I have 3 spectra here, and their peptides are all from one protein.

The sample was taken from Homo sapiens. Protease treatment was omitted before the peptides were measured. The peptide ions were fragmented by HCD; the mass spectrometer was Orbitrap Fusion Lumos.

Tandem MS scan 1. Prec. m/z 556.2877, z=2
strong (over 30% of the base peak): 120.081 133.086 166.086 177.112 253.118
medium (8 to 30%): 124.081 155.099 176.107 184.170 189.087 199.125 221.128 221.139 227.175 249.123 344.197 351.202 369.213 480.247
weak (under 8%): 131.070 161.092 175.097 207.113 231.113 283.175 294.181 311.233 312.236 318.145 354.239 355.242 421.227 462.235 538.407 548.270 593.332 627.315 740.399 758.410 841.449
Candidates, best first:
1) FTIEGPLTSF (almost certain, 99%)
Explained peaks:
- 166.09: y1
- 253.12: y2
- 249.12: b2
- 548.27: b5
- 758.41: b7
- 231.11: b2-18
- 344.20: b3-18
- 627.32: b6-18
- 740.40: b7-18
- 841.45: b8-18
- 221.13: a2
- 369.21: int GPLT
- 120.08: imm. F

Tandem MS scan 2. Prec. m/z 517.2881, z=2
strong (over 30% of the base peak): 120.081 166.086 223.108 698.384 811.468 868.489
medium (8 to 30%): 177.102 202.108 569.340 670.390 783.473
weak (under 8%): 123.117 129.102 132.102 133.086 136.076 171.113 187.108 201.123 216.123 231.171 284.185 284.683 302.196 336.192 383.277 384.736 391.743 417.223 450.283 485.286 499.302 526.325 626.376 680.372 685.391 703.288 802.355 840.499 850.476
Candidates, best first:
1) RILGEELGF (almost certain, 99%)
Explained peaks:
- 166.09: y1
- 223.11: y2
- 336.19: y3
- 383.28: b3
- 569.34: b5
- 698.38: b6
- 811.47: b7
- 868.49: b8
- 680.37: b6-18
- 850.48: b8-18
- 670.39: a6
- 783.47: a7
- 840.50: a8
- 171.11: int LG
- 120.08: imm. F

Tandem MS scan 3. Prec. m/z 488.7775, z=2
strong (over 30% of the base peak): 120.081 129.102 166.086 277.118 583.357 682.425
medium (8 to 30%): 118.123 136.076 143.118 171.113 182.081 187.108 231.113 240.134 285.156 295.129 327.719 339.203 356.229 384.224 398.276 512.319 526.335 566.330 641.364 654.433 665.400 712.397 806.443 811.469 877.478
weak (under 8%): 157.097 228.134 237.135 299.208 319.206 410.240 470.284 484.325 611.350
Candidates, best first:
1) VAKVQGVEF (almost certain, 99%)
Explained peaks:
- 166.09: y1
- 295.13: y2
- 806.44: y7
- 877.48: y8
- 171.11: b2
- 299.21: b3
- 398.28: b4
- 526.34: b5
- 583.36: b6
- 682.43: b7
- 811.47: b8
- 277.12: y2-18
- 566.33: b6-17
- 665.40: b7-17
- 143.12: a2
- 654.43: a7
- 129.10: int GV-28
- 157.10: int GV
- 228.13: int VQ
- 285.16: int VQG
- 356.23: int KVQ
- 384.22: int VQGV
- 120.08: imm. F

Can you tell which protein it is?
Apolipoprotein B-100 (APOB, P04114).